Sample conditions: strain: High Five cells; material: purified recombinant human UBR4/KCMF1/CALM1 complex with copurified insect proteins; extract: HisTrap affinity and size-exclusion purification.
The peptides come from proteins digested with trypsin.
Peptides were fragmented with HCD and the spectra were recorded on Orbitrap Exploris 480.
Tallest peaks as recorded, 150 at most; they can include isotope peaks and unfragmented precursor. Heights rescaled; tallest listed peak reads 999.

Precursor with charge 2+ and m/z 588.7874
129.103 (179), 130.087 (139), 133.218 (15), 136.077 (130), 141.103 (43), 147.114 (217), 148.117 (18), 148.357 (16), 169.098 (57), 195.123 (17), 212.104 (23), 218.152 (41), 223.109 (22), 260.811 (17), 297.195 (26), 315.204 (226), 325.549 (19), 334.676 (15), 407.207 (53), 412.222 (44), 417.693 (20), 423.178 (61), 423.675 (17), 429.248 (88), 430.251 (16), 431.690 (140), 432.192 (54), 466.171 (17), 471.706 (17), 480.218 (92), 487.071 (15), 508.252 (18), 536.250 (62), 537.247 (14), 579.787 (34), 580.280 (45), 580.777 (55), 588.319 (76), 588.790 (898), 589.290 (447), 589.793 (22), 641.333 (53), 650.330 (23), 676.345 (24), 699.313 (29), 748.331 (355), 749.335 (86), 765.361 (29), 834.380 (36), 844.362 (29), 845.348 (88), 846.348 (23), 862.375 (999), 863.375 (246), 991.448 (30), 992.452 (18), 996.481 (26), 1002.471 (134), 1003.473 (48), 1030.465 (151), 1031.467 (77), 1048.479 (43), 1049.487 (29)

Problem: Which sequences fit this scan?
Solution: YSREPDNPAK
Reliability: confident, 99%
Lower-ranked matches: nothing close

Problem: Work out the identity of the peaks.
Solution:
862.375  b7
588.790  precursor++
589.290  precursor++ iso1
748.331  b6
863.375  b7 iso1
315.204  y3
147.114  y1
129.103  y1-H2O
1030.465  b9
431.690  b7++
130.087  y1-NH3
1002.471  a9
136.077  Y immonium
480.218  b8++
429.248  y4
845.348  b7-NH3
749.335  b6 iso1
1031.467  b9 iso1
536.250  b4
423.178  b7-NH3++
169.098  int PA
580.777  precursor-NH3++ iso1
432.192  b7++ iso1
641.333  y6
407.207  b3
1003.473  a9 iso1
580.280  precursor-NH3++
412.222  y4-NH3
141.103  int PA-CO
218.152  y2
834.380  a7
579.787  precursor-H2O++
844.362  b7-H2O
996.481  y9-NH3
297.195  y3-H2O
846.348  b7-NH3 iso1
212.104  int NP
589.793  precursor++ iso2
223.109  a2
148.117  y1 iso1
508.252  a4
471.706  b8-NH3++
430.251  y4 iso1

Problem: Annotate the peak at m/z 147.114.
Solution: m/z 147.114 represents y1, namely the last residue (K), charge 1+.

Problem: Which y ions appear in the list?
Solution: y1, y2, y3, y4 and y6.